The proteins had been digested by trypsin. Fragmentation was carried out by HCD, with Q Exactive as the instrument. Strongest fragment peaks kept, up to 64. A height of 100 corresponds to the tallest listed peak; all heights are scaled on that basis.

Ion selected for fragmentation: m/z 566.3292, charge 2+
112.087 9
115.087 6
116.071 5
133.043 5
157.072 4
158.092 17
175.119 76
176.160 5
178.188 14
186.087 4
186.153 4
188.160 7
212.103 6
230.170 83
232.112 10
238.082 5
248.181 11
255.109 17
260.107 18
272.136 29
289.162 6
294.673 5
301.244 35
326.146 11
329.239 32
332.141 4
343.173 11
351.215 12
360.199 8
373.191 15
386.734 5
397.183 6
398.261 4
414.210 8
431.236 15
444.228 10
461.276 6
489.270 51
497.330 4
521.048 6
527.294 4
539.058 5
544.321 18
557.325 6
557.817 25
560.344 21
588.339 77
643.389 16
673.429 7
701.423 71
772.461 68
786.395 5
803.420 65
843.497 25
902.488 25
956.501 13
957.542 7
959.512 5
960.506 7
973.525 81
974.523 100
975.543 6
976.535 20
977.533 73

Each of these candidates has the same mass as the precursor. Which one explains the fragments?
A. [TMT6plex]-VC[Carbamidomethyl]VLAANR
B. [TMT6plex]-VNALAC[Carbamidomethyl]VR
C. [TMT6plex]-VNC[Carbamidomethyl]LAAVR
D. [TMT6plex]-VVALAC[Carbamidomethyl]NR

Chosen: A ([TMT6plex]-VC[Carbamidomethyl]VLAANR). In terms of matched b and y ions, the counts are 14 for A, 4 for B, 4 for C and 6 for D.

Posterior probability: 99%
Peak labels: imm R-NH3 (112.09); imm C(cam) (133.04); y1-NH3 (158.09); y1 (175.12); int AN (186.09); intact tag (230.17); int C[Carbamidomethyl]V-CO (232.11); int C[Carbamidomethyl]V (260.11); y2-NH3 (272.14); y2 (289.16); a1 (301.24); b1 (329.24); y3-NH3 (343.17); y3 (360.20); int C[Carbamidomethyl]VL (373.19); y4-NH3 (414.21); y4 (431.24); int C[Carbamidomethyl]VLA (444.23); a2 (461.28); b2 (489.27); y5-NH3 (527.29); y5 (544.32); parent-H2O(2+) (557.33); parent-NH3(2+) (557.82); a3 (560.34); b3 (588.34); y6 (643.39); a4 (673.43); b4 (701.42); b5 (772.46); y7-NH3 (786.40); y7 (803.42); b6 (843.50); b7 (957.54)